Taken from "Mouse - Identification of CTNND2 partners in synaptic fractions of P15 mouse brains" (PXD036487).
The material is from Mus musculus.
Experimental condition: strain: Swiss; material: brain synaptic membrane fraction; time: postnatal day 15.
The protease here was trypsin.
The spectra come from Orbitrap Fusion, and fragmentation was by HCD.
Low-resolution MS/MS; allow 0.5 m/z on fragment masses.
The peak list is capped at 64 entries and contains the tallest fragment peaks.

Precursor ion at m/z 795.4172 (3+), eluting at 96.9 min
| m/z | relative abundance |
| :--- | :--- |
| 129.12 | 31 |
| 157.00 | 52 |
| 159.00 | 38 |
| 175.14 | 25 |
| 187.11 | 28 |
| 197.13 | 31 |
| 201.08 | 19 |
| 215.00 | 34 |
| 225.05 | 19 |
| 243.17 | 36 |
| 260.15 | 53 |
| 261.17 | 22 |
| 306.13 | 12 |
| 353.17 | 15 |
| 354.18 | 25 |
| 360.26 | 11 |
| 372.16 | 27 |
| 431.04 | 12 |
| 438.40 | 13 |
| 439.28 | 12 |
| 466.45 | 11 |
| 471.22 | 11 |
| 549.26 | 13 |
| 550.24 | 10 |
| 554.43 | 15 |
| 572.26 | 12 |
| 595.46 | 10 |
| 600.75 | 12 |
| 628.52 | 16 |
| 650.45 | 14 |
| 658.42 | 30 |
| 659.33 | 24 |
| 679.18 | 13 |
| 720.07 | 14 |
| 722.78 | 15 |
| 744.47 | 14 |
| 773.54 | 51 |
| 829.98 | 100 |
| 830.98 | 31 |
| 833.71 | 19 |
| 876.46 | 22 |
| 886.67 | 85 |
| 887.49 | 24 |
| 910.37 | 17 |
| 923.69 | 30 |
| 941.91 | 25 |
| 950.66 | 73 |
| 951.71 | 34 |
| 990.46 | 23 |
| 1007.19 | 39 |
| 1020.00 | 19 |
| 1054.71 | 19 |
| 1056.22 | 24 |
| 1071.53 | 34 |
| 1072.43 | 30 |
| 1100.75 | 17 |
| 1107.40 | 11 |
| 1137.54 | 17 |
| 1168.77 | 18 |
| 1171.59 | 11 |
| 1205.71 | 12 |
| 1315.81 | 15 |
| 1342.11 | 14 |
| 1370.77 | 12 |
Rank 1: ELELQILTEPIRSWEGDDIK
Confidence: good, 90%
Mods: none | Formula: C106H170N26O36 | Calculated mass: 2383.2271 Da | Error: +1.1 ppm | Backbone bonds with an ion: 9 of 19 | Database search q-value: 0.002 | From protein: Rho guanine nucleotide exchange factor 7 (Arhgef7, Q9ES28) | Location: 435-454 | Taxon: Mus musculus | Precursor neutral mass: 2383.230 Da
Peaks accounted for: 129.12 y1-18, 159.00 Imm-W, 215.00 a2, 225.05 b2-18, 243.17 b2, 260.15 y2, 354.18 b3-18, 372.16 b3, 658.42 y11^2, 722.78 y12^2, 773.54 y13^2, 829.98 y14^2, 886.67 y15^2, 950.66 y16^2, 1007.19 y17^2, 1071.53 y18^2, 1315.81 y11